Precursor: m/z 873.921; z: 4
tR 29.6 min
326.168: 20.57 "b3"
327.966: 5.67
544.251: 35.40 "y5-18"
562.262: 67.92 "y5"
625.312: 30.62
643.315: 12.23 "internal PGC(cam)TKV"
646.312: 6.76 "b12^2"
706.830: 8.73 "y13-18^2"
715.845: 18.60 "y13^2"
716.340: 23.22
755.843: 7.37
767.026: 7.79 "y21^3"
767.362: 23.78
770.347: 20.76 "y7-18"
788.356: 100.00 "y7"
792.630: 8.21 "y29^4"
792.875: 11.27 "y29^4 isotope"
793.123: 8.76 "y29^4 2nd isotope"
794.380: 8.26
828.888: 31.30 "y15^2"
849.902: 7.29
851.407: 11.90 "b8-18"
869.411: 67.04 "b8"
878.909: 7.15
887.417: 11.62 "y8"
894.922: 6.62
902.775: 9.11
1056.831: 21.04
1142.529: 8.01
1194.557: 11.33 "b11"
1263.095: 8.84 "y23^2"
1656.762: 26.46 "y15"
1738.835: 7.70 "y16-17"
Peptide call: VPEPGC(cam)TKVPEPGC(cam)TKVPEPGC(cam)TKVPEPGC(cam)TK
Assignment confidence: 90%
Lower-ranked matches: none found
Mods: carbamidomethylation on C6, carbamidomethylation on C14, carbamidomethylation on C22 and carbamidomethylation on C30
Bond coverage: 10 of 31
Species: Homo sapiens
Observed mass: 3491.655 Da

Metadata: This sample is of Homo sapiens origin. Digestion: trypsin. The peptide ions were fragmented by HCD.